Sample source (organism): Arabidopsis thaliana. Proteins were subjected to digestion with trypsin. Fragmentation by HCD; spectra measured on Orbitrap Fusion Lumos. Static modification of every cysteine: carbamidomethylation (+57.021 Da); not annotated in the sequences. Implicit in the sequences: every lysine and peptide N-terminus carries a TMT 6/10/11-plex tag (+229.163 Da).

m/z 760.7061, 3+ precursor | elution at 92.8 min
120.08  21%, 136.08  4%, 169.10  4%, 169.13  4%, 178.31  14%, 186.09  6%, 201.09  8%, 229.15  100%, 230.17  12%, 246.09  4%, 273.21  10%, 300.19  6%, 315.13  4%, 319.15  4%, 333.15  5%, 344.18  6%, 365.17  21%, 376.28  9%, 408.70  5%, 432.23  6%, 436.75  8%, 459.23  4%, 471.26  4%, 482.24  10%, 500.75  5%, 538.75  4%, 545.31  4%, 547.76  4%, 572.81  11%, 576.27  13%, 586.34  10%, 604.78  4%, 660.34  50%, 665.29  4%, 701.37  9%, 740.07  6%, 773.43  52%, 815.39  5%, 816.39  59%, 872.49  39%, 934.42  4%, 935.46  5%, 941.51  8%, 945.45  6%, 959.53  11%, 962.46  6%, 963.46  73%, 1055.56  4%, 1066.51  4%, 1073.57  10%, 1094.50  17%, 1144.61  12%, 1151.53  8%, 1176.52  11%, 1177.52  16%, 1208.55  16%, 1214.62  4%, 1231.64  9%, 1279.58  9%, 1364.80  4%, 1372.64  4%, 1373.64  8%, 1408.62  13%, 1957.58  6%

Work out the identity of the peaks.
229.15 y2 | 300.19 y3 | 1408.62 y13 | 432.23 b2 | 545.31 b3 | 660.34 b4 | 773.43 b5 | 872.49 b6 | 959.53 b7 | 1073.57 b8 | 1144.61 b9 | 1231.64 b10 | 941.51 b7-H2O | 1055.56 b8-H2O | 1214.62 b10-NH3 | 169.10 int. AP | 186.09 int. NA | 230.17 cleaved tag

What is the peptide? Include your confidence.
1) SDLDIVSNASCTTNCLAPL (near certain)

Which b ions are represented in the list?
b2, b3, b4, b5, b6, b7, b8, b9 and b10.

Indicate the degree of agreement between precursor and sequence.
Compared with the calculated m/z (760.7065), the error amounts to -0.5 ppm.

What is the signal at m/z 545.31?
The peak at m/z 545.31 belongs to b3, i.e. the first 3 residues (SDL), charge 1+.